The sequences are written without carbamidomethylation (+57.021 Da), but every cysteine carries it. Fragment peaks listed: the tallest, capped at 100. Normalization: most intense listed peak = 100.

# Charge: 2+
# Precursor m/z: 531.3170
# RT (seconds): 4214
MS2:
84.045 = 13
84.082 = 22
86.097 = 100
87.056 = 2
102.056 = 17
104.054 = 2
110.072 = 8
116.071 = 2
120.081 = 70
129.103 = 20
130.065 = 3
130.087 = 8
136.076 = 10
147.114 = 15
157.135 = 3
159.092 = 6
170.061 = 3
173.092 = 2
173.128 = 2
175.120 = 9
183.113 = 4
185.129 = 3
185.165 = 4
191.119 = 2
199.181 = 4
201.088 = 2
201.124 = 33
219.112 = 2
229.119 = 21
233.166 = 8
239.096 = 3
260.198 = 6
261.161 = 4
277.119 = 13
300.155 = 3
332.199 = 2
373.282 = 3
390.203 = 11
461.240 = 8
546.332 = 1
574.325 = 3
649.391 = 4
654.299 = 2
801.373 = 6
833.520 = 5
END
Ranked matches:
1) VEALFELIK - confident
Modified residues: none; Molecular formula: C51H84N10O14; Monoisotopic mass: 1060.6168 Da; Bond coverage: 6 of 8; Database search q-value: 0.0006; Neutral mass: 1060.619 Da; Order not fixed by the main ion series: V1-E2, F5-E6
Matched peaks:
* 84.045 = Imm-E-H2O
* 84.082 = Imm-K-NH3
* 86.097 = Imm-L/I
* 102.056 = Imm-E
* 120.081 = Imm-F
* 129.103 = y1-H2O+
* 130.087 = y1-NH3+
* 147.114 = y1+
* 157.135 = internal AL-CO
* 173.092 = internal EA-CO
* 185.129 = internal AL
* 201.088 = internal EA
* 201.124 = a2+
* 229.119 = b2+
* 233.166 = internal LF-CO
* 260.198 = y2+
* 261.161 = internal LF
* 277.119 = internal FE
* 300.155 = b3+
* 332.199 = internal ALF
* 373.282 = y3+
* 390.203 = internal LFE
* 461.240 = internal EALF
* 649.391 = y5+
* 833.520 = y7+

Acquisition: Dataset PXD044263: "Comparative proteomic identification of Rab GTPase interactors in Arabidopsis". This one is from Arabidopsis thaliana. Sample conditions: strain: Col-0; material: roots; treatment: naphthyl acetic acid; dose: 5 µM; time: 3 days after treatment (17 days growth); medium: 0.3x Murashige and Skoog, 1% sucrose, liquid; extract: anti-GFP co-immunoprecipitation of crosslinked microsomes. The protease here was trypsin. The peptides were measured on Q Exactive.